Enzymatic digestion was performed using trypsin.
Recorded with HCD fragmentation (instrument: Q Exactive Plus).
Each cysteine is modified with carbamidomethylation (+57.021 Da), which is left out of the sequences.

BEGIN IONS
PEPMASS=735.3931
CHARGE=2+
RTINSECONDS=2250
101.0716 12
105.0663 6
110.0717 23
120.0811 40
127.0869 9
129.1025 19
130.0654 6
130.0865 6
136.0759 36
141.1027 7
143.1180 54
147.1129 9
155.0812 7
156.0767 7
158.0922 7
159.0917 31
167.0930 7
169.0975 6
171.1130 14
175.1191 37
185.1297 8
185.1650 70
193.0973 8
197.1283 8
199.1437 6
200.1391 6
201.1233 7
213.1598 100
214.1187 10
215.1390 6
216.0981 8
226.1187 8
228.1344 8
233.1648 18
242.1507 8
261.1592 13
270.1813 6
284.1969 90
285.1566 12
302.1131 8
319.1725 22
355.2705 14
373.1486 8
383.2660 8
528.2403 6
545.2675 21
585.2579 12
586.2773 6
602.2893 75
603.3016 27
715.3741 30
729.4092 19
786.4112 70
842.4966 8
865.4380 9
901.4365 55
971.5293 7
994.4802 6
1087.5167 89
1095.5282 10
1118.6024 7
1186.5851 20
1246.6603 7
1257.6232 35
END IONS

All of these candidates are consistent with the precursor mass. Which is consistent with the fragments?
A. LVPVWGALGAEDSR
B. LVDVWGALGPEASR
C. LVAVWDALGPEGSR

Option C.

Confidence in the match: very strong
Identified fragments: y1 +R = 175.1191; y3 +GS = 319.1725; y5 +PE = 545.2675; y6 +G = 602.2893; y7 +L = 715.3741; y8 +A = 786.4112; y9 +D = 901.4365; y10 +W = 1087.5167; y11 +V = 1186.5851; y12 +A = 1257.6232; b2 +LV = 213.1598; b3 +A = 284.1969; b4 +V = 383.2660; y1-NH3 = 158.0922; y5-NH3 = 528.2403; y6-NH3 = 585.2579; a2 = 185.1650; a4 = 355.2705; internal-GP-CO = 127.0869; internal-VA-CO = 143.1180; internal-GP = 155.0812; internal-VA = 171.1130; internal-AL = 185.1297; internal-ALG = 242.1507; internal-VAV = 270.1813; internal-WD = 302.1131; internal-WDA = 373.1486; imm(W) = 159.0917